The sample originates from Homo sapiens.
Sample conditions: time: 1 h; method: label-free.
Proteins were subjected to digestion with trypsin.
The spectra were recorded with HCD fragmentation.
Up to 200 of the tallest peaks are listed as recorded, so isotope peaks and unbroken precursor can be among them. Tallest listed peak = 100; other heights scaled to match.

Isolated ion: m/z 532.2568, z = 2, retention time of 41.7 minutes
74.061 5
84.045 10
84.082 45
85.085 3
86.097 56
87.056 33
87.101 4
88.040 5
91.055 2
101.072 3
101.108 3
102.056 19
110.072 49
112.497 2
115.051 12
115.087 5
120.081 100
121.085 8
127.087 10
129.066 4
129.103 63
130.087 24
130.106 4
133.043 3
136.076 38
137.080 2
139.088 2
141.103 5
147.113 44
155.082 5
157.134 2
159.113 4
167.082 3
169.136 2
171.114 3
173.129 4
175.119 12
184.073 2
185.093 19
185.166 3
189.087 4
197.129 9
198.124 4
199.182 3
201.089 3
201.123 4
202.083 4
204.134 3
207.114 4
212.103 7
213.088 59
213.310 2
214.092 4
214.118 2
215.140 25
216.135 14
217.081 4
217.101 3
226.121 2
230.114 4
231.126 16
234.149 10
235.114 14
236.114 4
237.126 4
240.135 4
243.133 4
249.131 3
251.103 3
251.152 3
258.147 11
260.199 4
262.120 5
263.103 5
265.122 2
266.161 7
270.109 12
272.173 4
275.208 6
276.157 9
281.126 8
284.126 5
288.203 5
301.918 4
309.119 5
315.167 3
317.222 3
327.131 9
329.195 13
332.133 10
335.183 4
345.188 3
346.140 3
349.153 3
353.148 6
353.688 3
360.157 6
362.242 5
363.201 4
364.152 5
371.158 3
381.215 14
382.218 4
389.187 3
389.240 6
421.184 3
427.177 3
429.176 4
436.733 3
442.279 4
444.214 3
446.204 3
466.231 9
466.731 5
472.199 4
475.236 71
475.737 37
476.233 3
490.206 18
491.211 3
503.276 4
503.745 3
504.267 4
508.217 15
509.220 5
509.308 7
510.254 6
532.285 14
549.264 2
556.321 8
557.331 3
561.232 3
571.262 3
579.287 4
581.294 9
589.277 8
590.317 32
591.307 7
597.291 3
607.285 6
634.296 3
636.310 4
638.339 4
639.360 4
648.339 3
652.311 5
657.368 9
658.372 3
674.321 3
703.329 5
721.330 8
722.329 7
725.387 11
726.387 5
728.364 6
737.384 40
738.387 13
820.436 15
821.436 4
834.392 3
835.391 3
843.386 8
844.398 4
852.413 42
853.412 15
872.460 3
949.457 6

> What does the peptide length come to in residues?
It has 10 residues.

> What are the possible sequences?
GGPDFSNLEK 99%

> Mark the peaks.
84.05 = E-H2O immonium, 84.08 = K-NH3 immonium, 85.09 = K-NH3 immonium isotope, 86.10 = L/I immonium, 87.06 = a2, 87.10 = L/I immonium isotope, 88.04 = D immonium, 101.11 = K immonium, 102.06 = E immonium, 115.05 = b2, 120.08 = F immonium, 121.09 = F immonium isotope, 129.10 = y1-H2O, 130.09 = y1-NH3, 130.11 = y1-H2O isotope, 147.11 = y1, 212.10 = b3, 258.15 = y2-H2O, 270.11 = int. GPD, 276.16 = y2, 309.12 = b4-H2O, 315.17 = int. SNL, 327.13 = b4, 349.15 = int. FSN, 360.16 = int. PDF, 389.24 = y3, 466.23 = y8-H2O^2, 466.73 = y8-H2O^2 isotope, 475.24 = y8^2, 475.74 = y8^2 isotope, 503.75 = y9^2, 561.23 = b6, 590.32 = y5, 674.32 = int. PDFSNL, 737.38 = y6, 738.39 = y6 isotope, 852.41 = y7, 853.41 = y7 isotope, 949.46 = y8
Likely interfering peptide: KHPDASVNFSEFSK (3+), giving 266.16 = b2, 381.22 = y3, 510.25 = y4, 597.29 = y5, 636.31 = b6